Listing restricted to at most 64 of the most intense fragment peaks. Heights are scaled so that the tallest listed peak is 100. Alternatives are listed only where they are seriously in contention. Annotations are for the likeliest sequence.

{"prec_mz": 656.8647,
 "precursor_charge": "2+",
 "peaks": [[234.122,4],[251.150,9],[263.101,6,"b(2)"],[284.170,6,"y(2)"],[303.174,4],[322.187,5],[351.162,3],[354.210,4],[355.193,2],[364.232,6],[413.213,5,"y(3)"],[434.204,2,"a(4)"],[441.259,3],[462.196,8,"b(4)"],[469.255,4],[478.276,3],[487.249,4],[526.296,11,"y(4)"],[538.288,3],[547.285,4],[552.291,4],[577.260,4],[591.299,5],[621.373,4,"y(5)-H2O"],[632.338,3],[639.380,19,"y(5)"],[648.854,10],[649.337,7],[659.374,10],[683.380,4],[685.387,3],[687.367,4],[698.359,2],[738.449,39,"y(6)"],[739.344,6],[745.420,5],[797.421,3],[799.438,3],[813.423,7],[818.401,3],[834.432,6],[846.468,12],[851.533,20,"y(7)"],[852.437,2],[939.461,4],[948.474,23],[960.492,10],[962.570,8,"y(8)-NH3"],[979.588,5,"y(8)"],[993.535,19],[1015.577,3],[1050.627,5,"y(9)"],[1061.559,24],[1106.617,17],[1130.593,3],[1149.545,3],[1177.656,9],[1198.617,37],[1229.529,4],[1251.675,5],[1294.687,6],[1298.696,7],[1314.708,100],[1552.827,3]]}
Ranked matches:
1. FDAQIVIIEHK (secure, 99%)
Modifications: none; Theoretical neutral mass: 1311.7187 Da; Precursor error: -2.9 ppm; Cleavages seen: 8 of 10; Organism: Mus musculus; Order taken from the database: F1-D2, H10-K11

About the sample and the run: The sample was taken from Mus musculus. Experimental condition: treatment: proximity-dependent biotinylation of Lima1 interactors; extract: anti-biotin antibody enrichment of biotinylated peptides. The protease used was trypsin. The measurements were made on timsTOF Pro. Where isotope peaks gave a fragment's charge, it was converted to its singly charged m/z.